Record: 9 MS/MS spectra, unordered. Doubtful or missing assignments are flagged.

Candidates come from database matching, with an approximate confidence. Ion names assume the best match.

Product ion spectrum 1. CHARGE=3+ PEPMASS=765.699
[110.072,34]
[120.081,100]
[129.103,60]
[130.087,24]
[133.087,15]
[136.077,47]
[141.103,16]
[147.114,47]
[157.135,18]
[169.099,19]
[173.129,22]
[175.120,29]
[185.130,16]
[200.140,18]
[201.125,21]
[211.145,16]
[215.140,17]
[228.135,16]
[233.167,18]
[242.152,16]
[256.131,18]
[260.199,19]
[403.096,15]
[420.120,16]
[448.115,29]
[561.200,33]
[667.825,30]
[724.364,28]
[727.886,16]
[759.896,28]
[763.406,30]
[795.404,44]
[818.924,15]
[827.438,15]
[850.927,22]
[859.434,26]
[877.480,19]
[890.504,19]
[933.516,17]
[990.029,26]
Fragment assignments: 147.114: y1 +K, 260.199: y2 +L, 667.825: y12²⁺, 724.364: y13²⁺ +I, 795.404: y15²⁺ +AA, 859.434: y16²⁺ +Q, 129.103: y1-H2O, 130.087: y1-NH3, 763.406: y15-CH4SO²⁺, 827.438: y16-CH4SO²⁺, 850.927: y16-NH3²⁺, 448.115: b4-NH3, 561.200: b5-NH3
Possible peptides:
- QC[Trioxidation]ANLQAAIADAEQRGEM[Oxidation]ALK: 0.35

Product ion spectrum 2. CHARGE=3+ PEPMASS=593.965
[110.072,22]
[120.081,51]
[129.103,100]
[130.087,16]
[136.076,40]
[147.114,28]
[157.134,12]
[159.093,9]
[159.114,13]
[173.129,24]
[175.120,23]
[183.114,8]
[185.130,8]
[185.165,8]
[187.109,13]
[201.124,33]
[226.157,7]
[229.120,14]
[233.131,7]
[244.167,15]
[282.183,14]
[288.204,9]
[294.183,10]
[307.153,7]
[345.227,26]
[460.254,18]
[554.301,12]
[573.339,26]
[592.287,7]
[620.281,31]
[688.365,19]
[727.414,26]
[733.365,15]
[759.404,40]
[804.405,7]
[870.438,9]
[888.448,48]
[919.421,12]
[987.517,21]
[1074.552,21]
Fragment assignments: 147.114: y1 +K, 294.183: y2 +F, 554.301: y4 +PY, 804.405: y6 +YS, 919.421: y7 +D, 620.281: b5, 733.365: b6 +I, 129.103: y1-H2O, 130.087: y1-NH3, 592.287: a5, 120.081: immonium F, 136.076: immonium Y
Possible peptides:
- QRPSEIKDYSPYFK, carrying a sodium ion in place of a proton (+21.982 Da) at an undetermined site: 0.90

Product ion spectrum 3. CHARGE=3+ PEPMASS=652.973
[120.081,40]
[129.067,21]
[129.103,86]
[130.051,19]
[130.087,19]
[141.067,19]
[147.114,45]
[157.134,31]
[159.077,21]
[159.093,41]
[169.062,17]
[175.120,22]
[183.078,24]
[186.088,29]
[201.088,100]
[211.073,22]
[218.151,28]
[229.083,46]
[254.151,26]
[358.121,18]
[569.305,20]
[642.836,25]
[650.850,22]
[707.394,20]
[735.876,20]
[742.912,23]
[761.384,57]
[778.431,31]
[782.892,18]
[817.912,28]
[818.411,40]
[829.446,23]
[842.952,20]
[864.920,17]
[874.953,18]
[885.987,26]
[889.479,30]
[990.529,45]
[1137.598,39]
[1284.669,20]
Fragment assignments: 175.120: y1 +R, 761.384: y6, 889.479: y7 +K, 990.529: y8 +T, 1137.598: y9 +F, 569.305: y9²⁺, 1284.669: y10 +F, 642.836: y10²⁺, 735.876: y11²⁺ +W, 864.920: y13²⁺ +EE, 229.083: b2 +[Acetyl]-DA, 211.073: b2-H2O, 130.051: a1, 201.088: a2, 120.081: immonium F, 159.093: immonium W
Possible peptides:
- [Acetyl]-DAEEWFFTKTEELNR: 0.70

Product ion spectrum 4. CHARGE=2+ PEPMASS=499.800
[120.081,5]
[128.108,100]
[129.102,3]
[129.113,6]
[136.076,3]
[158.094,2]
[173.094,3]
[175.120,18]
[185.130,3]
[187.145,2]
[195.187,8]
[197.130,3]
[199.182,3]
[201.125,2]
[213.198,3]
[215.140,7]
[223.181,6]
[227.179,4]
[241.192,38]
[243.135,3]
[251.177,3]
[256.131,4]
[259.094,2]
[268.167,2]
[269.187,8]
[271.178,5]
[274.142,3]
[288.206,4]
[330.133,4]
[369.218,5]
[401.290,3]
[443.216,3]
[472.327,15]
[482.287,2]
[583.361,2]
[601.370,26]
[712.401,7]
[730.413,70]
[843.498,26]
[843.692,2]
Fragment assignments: 175.120: y1 +R, 288.206: y2 +L, 401.290: y3 +L, 472.327: y4 +A, 601.370: y5 +E, 730.413: y6 +E, 843.498: y7 +L, 269.187: b2 +[Acetyl]-LL, 158.094: y1-NH3, 271.178: y2-NH3, 583.361: y5-H2O, 712.401: y6-H2O, 251.177: b2-H2O, 128.108: a1, 241.192: a2, 185.130: internal AL, 199.182: internal LL-CO, 215.140: internal LE-CO, 227.179: internal LL, 243.135: internal LE, 259.094: internal EE, 330.133: internal EEA, 443.216: internal LEEA, 129.113: immonium R
Possible peptides:
- [Acetyl]-LLEEALLR: 0.85
Intensity explained: 87%

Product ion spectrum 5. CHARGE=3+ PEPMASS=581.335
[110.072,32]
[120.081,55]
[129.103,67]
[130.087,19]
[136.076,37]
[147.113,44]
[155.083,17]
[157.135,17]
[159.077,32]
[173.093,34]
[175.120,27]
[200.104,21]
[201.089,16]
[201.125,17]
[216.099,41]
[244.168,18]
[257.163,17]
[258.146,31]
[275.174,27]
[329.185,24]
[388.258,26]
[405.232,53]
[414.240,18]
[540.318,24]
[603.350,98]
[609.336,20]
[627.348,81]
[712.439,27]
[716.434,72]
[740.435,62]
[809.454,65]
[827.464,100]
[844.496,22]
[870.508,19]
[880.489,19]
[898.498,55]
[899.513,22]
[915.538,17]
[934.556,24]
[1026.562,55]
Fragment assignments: 147.113: y1 +K, 275.174: y2 +Q, 388.258: y3 +L, 603.350: y5 +SQ, 716.434: y6 +L, 844.496: y7 +Q, 915.538: y8 +A, 540.318: b4, 627.348: b5 +S, 740.435: b6 +L, 827.464: b7 +S, 414.240: b7²⁺, 898.498: b8 +A, 1026.562: b9 +Q, 129.103: y1-H2O, 130.087: y1-NH3, 257.163: y2-H2O, 258.146: y2-NH3, 609.336: b5-H2O, 809.454: b7-H2O, 405.232: b7-H2O²⁺, 880.489: b8-H2O, 712.439: a6, 870.508: a8, 159.077: internal SA, 200.104: internal AQ, 201.125: internal SL, 216.099: internal SQ, 329.185: internal QLS
Possible peptides:
- [Acetyl]-IRIDSLSAQLSQLQK: 0.80

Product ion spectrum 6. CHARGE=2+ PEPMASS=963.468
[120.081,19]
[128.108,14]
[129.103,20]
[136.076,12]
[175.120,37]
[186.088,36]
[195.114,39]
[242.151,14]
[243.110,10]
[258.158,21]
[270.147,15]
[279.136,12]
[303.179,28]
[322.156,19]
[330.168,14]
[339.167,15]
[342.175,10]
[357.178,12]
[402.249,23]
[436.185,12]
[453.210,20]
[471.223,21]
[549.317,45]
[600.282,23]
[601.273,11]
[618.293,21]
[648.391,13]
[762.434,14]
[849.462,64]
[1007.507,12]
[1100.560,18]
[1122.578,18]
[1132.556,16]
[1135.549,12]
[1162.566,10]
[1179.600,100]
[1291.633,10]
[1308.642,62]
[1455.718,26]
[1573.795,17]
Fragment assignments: 175.120: y1 +R, 303.179: y2 +Q, 402.249: y3 +V, 549.317: y4 +F, 648.391: y5 +V, 762.434: y6 +N, 849.462: y7 +S, 1122.578: y9 +C[Carbamidomethyl]I, 1179.600: y10 +G, 1308.642: y11 +E, 1455.718: y12 +F, 270.147: b3 +[Acetyl]-LGG, 357.178: b4 +S, 471.223: b5 +N, 618.293: b6 +F, 1162.566: y10-NH3, 195.114: b2-H2O, 339.167: b4-H2O, 453.210: b5-H2O, 600.282: b6-H2O, 128.108: a1, 242.151: a3, 120.081: immonium F
Possible peptides:
- [Acetyl]-LGGSNFEGC[Carbamidomethyl]ISNVFVQR: 0.85
Intensity explained: 71%

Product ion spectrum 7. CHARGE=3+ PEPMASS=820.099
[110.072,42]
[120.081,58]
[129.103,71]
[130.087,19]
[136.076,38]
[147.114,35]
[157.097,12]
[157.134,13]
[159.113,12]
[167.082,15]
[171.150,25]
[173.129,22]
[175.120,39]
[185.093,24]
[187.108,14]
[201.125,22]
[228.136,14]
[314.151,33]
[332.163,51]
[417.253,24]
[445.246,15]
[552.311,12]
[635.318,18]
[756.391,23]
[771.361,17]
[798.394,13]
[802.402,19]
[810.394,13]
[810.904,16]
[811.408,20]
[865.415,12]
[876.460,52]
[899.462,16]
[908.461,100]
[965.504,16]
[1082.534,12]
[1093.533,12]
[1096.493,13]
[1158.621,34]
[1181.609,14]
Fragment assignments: 147.114: y1 +K, 635.318: y7, 810.394: y17²⁺, 908.461: y19²⁺ +PV, 129.103: y1-H2O, 130.087: y1-NH3, 201.125: y2-NH3, 876.460: y19-CH4SO²⁺, 899.462: y19-H2O²⁺, 171.150: a2, 314.151: internal PSF-H2O, 332.163: internal PSF, 445.246: internal PSFL, 120.081: immonium F
Possible peptides:
- VVPSFLPVDQGGSLVGRN[Deamidated]GVGGM[Oxidation]AK: 0.50

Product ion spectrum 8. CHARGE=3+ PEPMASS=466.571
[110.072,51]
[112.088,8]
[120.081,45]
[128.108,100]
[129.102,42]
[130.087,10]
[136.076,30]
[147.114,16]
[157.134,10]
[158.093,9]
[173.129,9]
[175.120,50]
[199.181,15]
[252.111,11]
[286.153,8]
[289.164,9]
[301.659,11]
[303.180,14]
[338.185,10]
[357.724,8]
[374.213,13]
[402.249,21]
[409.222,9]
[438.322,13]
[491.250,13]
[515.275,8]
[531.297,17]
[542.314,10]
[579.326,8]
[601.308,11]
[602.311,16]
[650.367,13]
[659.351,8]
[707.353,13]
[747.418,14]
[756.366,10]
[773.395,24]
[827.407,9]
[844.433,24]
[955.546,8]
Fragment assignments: 175.120: y1 +R, 303.180: y2 +Q, 402.249: y3 +V, 531.297: y4 +E, 659.351: y5 +Q, 773.395: y6 +N, 844.433: y7 +A, 491.250: y8²⁺ +H, 158.093: y1-NH3, 286.153: y2-NH3, 756.366: y6-NH3, 827.407: y7-NH3, 128.108: a1, 252.111: internal NH, 110.072: immonium H, 112.088: immonium R-NH3, 120.081: immonium F
Possible peptides:
- [Acetyl]-LFNHANQEVQR: 0.85
Intensity explained: 58%

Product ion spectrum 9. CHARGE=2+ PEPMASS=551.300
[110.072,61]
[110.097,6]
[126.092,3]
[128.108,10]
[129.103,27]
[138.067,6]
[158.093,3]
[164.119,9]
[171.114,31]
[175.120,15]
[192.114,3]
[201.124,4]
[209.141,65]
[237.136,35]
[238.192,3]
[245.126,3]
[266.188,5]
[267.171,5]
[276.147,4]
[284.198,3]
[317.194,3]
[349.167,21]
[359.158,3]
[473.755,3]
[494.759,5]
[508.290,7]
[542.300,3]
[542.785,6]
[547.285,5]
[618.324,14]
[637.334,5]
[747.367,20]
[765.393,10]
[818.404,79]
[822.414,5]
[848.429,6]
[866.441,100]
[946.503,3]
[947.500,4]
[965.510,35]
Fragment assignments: 175.120: y1 +R, 317.194: y3 +AA, 547.285: y5 +TE, 618.324: y6 +A, 747.367: y7 +E, 818.404: y8 +A, 946.503: y9 +K, 473.755: y9²⁺, 284.198: b2 +[Acetyl]-LK, 158.093: y1-NH3, 266.188: b2-H2O, 267.171: b2-NH3, 128.108: a1, 542.300: parent-H2O²⁺, 542.785: parent-NH3²⁺
Possible peptides:
- [Acetyl]-LKAEATEAAR: 0.85
Intensity explained: 28%

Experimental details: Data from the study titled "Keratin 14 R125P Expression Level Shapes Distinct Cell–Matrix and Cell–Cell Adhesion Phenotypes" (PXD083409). The biological source of the sample is Homo sapiens. Sample details: material: integrin adhesion complexes from keratinocytes; time: 72 h culture; extract: DTBP-crosslinked integrin adhesion complex isolation, in-gel trypsin digestion. The peptides result from digestion with trypsin. Measured on Q Exactive HF.